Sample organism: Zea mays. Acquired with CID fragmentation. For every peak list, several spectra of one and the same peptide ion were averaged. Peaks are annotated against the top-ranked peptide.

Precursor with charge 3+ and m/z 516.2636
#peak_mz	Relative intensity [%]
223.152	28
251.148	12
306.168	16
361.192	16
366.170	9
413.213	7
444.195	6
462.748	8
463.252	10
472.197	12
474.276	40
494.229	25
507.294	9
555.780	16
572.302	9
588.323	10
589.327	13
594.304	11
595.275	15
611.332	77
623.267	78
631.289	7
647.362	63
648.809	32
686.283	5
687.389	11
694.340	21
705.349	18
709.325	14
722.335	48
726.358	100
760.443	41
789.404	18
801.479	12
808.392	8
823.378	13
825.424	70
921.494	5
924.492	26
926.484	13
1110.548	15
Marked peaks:
361.192 y2+ +WR
474.276 y3+ +L
611.332 y4+ +H
306.168 y4++
726.358 y5+ +D
825.424 y6+ +V
413.213 y6++
924.492 y7+ +V
462.748 y7++
1110.548 y9+ +GE
555.780 y9++
648.809 y11++ +GQ(+0.98)
705.349 y12++ +I
251.148 b2+ +HI
494.229 b5+ +GQ(+0.98)G
623.267 b6+ +E
722.335 b7+ +V
594.304 y4-NH3+
709.325 y5-NH3+
808.392 y6-NH3+
223.152 a2+
595.275 a6+
694.340 a7+
366.170 int. DHL
Best match: HIGQ(+0.98)GEVVDHLWR
ID confidence: very strong
Mods: deamidation on Q4
Explained intensity: 73%
Cleavages seen: 10 of 12